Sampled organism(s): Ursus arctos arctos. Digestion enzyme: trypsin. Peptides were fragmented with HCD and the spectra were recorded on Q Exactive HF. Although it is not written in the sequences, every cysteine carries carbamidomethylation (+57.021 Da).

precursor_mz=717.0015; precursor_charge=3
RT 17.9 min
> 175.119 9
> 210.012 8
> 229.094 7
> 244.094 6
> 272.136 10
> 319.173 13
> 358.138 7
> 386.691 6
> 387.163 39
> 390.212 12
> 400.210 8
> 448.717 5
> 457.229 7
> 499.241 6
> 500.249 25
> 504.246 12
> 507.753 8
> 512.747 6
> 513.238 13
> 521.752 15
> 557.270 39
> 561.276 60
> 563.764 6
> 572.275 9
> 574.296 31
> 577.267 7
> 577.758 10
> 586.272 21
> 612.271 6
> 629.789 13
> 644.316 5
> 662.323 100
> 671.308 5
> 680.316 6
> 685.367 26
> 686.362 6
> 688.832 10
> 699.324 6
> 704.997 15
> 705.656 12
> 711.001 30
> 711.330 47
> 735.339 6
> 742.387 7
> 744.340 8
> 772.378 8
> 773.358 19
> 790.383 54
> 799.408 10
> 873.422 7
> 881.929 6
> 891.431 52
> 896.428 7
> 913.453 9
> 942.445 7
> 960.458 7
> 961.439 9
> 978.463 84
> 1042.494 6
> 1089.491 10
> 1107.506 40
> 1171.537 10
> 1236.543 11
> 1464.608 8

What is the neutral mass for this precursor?
Multiplying (m/z − 1.00728) by 3 gives a neutral mass of 2147.983 Da.

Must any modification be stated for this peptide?
No, none to report.

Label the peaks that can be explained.
y7: 662.323
y10: 978.463
y6: 561.276
y8: 790.383
y9: 891.431
precursor-NH3+++: 711.330
y11: 1107.506
b5: 557.270
b3: 387.163
precursor-H2O+++: 711.001
b6: 685.367
b4: 500.249
b11++: 586.272
y8-NH3: 773.358
b10++: 521.752
b10-NH3++: 513.238
b12++: 629.789
y3: 319.173
y4: 390.212
y12: 1236.543
b2: 272.136
b11: 1171.537
y11-H2O: 1089.491
b11-NH3++: 577.758
b8: 799.408
y10-NH3: 961.439
y1: 175.119
b9: 913.453
b8++: 400.210
b14++: 744.340
y8-H2O: 772.378
y10-H2O: 960.458
b9++: 457.229
b9-NH3: 896.428
b11-H2O++: 577.267
int(GGN): 229.094
y9-H2O: 873.422
b7: 742.387
int(GGNE): 358.138
b10-H2O++: 512.747
b10: 1042.494
y8-H2O++: 386.691
y18++: 881.929
b14-H2O++: 735.339
b13++: 680.316
int(NE): 244.094
b13-H2O++: 671.308
b9-NH3++: 448.717
y7-H2O: 644.316

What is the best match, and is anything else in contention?
RDDLGKGGNEESTQTGNAGSR
Probability correct: 0.99